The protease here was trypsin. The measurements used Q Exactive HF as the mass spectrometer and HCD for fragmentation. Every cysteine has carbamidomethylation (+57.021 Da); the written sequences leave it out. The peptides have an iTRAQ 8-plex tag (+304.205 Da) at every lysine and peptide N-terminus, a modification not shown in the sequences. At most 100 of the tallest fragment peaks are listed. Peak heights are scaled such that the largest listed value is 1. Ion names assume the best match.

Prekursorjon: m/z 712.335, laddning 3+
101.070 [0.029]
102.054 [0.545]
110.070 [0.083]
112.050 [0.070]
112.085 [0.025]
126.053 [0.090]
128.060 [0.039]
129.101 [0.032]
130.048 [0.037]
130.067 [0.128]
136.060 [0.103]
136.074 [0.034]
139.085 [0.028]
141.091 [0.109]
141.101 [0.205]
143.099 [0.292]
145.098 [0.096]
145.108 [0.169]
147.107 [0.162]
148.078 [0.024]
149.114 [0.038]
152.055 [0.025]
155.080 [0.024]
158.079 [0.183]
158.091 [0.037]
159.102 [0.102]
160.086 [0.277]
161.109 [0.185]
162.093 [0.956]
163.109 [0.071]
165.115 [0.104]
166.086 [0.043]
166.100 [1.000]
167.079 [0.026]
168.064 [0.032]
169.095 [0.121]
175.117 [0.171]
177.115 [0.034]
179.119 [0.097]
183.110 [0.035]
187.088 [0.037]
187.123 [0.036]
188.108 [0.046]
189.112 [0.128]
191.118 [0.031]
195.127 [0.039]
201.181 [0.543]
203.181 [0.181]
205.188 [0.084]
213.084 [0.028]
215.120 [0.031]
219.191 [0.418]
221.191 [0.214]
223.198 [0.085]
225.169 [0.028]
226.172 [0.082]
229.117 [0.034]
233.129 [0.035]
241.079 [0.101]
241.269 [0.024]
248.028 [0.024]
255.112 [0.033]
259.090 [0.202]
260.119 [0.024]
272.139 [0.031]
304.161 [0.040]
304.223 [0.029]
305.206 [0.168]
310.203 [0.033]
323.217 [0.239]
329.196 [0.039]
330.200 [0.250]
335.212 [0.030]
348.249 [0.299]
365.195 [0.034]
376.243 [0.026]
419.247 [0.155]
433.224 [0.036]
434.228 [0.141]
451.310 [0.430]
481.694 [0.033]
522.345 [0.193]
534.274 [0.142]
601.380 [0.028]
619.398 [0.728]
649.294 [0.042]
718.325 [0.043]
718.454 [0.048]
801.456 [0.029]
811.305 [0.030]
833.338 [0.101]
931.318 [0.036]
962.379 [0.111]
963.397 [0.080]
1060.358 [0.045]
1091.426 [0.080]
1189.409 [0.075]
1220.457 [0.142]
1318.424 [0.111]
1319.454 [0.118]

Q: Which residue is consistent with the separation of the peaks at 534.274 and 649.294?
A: A gap of 115.020 fits aspartate (D), residue mass 115.027.

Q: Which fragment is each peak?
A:
451.310  y1
522.345  y2
619.398  y3
310.203  y3^2
419.247  b1
534.274  b2
649.294  b3
931.318  b5
1060.358  b6
1189.409  b7
718.325  b4-H3PO4
833.338  b5-H3PO4
962.379  b6-H3PO4
1091.426  b7-H3PO4
1220.457  b8-H3PO4
102.054  immonium E
305.206  intact tag

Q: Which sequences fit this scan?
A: NDDS(ph)DEEEVVPAK (confidence 0.99)

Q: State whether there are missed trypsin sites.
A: No.

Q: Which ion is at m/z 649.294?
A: m/z 649.294 corresponds to b3, i.e. the first 3 residues (NDD), charge 1+.

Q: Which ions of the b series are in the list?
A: b1, b2, b3, b5, b6 and b7.